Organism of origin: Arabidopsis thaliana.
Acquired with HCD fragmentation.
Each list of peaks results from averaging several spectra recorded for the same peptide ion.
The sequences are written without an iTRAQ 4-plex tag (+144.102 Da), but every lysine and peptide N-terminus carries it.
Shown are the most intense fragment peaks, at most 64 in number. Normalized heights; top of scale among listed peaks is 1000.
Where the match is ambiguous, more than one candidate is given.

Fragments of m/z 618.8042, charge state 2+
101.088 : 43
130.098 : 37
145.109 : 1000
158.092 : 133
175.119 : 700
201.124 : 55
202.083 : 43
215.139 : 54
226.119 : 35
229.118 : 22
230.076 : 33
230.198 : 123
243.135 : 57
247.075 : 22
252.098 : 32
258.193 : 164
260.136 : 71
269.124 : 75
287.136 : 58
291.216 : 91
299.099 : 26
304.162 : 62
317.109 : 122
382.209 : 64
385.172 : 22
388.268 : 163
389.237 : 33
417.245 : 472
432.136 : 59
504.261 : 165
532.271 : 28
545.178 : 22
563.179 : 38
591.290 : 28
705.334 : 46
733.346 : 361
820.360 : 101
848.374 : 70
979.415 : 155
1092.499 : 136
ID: IMDSNDLER, very high
Modifications: only the fixed ones
Theoretical neutral mass: 1235.5938 Da
Bond coverage: 8 of 8
Source protein: Putative elongation factor TypA-like SVR3, chloroplastic (SVR3, F4K410)
Location: 119-127
Species: Arabidopsis thaliana
Assignments:
145.11,tag ion
175.12,y1
417.25,y3
733.35,y6
504.26,b3
258.19,b1
979.42,y8
158.09,y1-NH3
230.20,a1
317.11,internal DSN
820.36,b6
848.37,y7
304.16,y2
432.14,internal DSND
287.14,y2-NH3
243.14,internal LE
201.12,internal DL-CO
215.14,internal LE-CO
705.33,b5
202.08,internal SN
389.24,b2
230.08,internal ND
591.29,b4
532.27,y4
299.10,internal DSN-H2O
229.12,internal DL
247.08,internal MD